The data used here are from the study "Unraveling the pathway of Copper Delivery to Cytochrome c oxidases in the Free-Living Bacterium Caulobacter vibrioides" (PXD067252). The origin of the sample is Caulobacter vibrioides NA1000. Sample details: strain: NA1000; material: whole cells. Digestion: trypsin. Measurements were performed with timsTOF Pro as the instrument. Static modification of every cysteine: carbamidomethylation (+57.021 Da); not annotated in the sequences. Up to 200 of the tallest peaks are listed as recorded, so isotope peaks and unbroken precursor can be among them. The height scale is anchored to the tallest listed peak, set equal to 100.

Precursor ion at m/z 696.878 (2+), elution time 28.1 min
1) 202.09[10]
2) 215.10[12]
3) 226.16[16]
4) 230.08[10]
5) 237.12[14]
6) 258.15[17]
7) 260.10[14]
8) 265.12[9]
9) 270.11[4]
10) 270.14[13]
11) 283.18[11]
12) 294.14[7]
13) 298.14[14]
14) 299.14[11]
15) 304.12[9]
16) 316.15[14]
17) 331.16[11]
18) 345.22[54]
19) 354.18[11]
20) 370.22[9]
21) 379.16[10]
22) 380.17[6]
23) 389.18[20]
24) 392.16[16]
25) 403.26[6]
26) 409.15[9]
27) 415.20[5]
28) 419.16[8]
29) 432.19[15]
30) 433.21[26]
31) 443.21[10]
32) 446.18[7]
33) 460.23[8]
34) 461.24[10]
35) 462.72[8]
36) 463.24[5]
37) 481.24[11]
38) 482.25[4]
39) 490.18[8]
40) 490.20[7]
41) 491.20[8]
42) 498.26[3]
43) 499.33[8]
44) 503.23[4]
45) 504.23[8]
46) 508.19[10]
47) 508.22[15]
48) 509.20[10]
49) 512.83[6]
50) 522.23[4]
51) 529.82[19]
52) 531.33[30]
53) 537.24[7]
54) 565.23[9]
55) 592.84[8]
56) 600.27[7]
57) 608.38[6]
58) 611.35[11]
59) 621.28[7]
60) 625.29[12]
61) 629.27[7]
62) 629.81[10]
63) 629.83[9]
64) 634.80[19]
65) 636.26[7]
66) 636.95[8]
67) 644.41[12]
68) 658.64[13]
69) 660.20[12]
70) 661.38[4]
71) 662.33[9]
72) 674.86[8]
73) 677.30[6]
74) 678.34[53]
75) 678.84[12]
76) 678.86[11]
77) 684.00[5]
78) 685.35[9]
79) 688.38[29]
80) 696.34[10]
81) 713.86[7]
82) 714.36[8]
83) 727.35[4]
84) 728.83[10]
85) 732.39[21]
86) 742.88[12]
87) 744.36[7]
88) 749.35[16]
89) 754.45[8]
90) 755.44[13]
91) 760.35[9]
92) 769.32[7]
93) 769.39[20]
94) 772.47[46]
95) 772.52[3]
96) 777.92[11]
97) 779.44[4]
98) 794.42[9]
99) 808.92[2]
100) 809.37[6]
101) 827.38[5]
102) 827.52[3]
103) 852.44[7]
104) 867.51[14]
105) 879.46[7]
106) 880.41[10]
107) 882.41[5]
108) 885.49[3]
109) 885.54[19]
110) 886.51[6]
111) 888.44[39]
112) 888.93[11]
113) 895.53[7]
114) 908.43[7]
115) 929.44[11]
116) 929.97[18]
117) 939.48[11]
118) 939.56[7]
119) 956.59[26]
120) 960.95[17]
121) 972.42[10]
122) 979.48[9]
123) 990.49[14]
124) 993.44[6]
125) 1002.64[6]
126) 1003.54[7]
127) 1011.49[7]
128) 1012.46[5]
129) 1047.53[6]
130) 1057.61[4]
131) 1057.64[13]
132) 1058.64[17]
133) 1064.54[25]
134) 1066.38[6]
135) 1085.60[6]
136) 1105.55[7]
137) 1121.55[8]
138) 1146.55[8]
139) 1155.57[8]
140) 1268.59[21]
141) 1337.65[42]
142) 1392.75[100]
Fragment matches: 1392.75 (p), 772.47 (y(8)), 531.33 (y(6)), 688.38 (p-NH3²⁺), 956.59 (y(10)), 885.54 (y(9)), 749.35 (b(7)), 990.49 (b(10)), 1057.64 (y(11)), 755.44 (y(8)-NH3), 644.41 (y(7)), 508.19 (b(5)), 419.16 (b(4)-H2O), 621.28 (b(6)), 490.20 (b(5)-H2O), 939.56 (y(10)-NH3), 1047.53 (b(11)), 403.26 (y(4))
Assignment: DGYTALQLGAGAKK (0.99)
Modifications: none; Bond coverage: 8 of 13; Taxon: Caulobacter vibrioides